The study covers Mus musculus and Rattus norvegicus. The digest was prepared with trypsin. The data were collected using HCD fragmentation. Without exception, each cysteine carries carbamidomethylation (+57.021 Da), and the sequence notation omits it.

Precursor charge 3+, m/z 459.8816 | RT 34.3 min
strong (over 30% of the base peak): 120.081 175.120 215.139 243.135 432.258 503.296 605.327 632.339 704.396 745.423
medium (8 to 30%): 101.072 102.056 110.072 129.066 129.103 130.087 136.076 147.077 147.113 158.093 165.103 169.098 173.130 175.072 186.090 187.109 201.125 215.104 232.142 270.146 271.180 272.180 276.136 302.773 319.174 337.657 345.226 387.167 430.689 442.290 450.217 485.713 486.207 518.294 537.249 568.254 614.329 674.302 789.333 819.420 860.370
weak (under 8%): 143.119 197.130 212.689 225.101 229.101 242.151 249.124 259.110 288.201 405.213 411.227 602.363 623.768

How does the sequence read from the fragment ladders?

Precursor m/z 459.8816, charge 3+, neutral mass 1376.623 Da.

Take water plus a proton (19.018) as the start and read the y series from the C-terminus:
y1 175.120: +156.102 = R
y2 232.142: +57.022 = G
y3 319.174: +87.032 = S
y4 450.217: +131.043 = M
y5 537.249: +87.032 = S
y6 674.302: +137.053 = H
y7 789.333: +115.031 = D
y8 860.370: +71.037 = A
From: last y ion; to: whole peptide (MH+); difference: 517.26 = an unread stretch

So far the sequence reads [517.26]ADHSMSGR, with masses in place of the unread parts.

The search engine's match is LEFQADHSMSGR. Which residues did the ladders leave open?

LEFQ weighs 517.254, for the gap of 517.26.
Its calculated mass is 1376.614 Da, and the precursor gives 1376.623.

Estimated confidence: high, 99%
Peak identities:
ion	m/z
a2	215.14
y1	175.12
Imm-F	120.08
b2	243.14
y8	860.37
y5	537.25
y6	674.30
Imm-H	110.07
y7	789.33
y9-17^2	486.21
Imm-E	102.06
y10^2	568.25
y4	450.22
y2	232.14
y1-17	158.09
Imm-Q	101.07
y6^2	337.66
y8^2	430.69
y9-18^2	485.71
y3	319.17
y11-18^2	623.77
Likely co-fragmented peptide: SSLEASLGR, charge 2, m/z 460.25; its peaks: b2 175.07, y3 345.23, y4 432.26, y5 503.30, y6 632.34, y7 745.42